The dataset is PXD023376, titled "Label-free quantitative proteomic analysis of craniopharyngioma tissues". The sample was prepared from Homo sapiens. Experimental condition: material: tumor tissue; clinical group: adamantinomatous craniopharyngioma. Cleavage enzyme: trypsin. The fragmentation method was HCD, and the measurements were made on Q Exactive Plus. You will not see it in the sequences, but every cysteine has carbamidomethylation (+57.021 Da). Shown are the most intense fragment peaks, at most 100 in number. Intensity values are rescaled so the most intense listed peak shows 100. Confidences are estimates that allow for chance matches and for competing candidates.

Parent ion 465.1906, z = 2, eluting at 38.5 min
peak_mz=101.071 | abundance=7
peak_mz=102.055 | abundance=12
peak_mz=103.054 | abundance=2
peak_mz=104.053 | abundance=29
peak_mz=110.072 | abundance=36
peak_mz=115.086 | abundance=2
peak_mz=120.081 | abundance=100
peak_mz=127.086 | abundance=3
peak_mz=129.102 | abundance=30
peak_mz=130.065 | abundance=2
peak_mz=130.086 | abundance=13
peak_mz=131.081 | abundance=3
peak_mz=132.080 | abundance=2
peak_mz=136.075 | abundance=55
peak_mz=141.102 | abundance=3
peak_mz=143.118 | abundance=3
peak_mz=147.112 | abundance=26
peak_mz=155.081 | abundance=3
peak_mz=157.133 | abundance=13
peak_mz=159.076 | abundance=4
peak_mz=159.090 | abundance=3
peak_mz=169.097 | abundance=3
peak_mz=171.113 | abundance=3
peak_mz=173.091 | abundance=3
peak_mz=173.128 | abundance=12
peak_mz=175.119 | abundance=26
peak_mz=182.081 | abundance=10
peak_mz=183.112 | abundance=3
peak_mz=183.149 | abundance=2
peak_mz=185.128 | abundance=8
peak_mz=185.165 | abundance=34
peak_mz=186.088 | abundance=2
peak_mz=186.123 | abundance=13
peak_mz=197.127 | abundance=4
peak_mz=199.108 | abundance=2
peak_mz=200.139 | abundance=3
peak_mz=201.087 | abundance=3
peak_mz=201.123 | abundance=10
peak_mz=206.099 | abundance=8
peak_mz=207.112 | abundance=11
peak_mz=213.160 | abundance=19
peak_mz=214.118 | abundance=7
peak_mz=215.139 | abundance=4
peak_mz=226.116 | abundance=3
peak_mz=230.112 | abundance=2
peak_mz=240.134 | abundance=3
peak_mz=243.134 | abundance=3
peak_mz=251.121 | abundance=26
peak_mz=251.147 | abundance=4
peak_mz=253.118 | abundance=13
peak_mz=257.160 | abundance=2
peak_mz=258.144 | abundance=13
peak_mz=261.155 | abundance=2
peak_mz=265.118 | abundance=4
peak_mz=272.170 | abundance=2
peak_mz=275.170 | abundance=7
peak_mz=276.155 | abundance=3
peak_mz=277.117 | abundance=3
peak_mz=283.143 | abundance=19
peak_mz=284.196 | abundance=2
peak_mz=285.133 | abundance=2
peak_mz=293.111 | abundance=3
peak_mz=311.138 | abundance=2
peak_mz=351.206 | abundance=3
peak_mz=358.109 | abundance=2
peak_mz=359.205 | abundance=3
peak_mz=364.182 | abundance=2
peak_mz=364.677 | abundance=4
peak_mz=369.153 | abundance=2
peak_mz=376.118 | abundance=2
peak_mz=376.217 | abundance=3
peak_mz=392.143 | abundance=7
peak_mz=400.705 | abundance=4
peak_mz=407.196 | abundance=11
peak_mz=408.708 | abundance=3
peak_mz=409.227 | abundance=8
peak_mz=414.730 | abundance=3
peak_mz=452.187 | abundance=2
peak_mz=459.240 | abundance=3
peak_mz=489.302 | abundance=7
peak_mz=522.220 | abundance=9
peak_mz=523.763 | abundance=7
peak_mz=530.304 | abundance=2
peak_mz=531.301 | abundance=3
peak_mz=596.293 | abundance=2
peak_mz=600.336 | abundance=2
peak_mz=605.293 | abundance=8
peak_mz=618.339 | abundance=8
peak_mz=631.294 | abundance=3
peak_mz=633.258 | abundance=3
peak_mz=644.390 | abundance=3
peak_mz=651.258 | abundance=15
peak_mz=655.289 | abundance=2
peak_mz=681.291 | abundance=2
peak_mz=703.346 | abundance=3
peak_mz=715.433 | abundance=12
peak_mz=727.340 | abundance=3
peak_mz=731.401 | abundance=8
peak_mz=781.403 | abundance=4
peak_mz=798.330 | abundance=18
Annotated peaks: 147.112 is y1, 276.155 is y2, 407.196 is y3, 522.220 is y4, 651.258 is y5, 798.330 is y6, 129.102 is y1-18, 130.086 is y1-17, 258.144 is y2-18, 633.258 is y5-18, 251.121 is a2, 376.118 is EDM internal, 392.143 is FED internal, 102.055 is immonium E, 104.053 is immonium M, 120.081 is immonium F
Ranked matches:
1. MFEDMEK	high
PTMs: none
Molecular formula: C39H60N8O14S2
Theoretical neutral mass: 928.3670 Da
Intensity explained: 37%
Cleavages seen: 6 of 6
From protein: DnaJ homolog subfamily B member 9 (DNAJB9, Q9UBS3)
Residues: 169-175
Neutral mass: 928.367 Da
Termini: one end was not made by the enzyme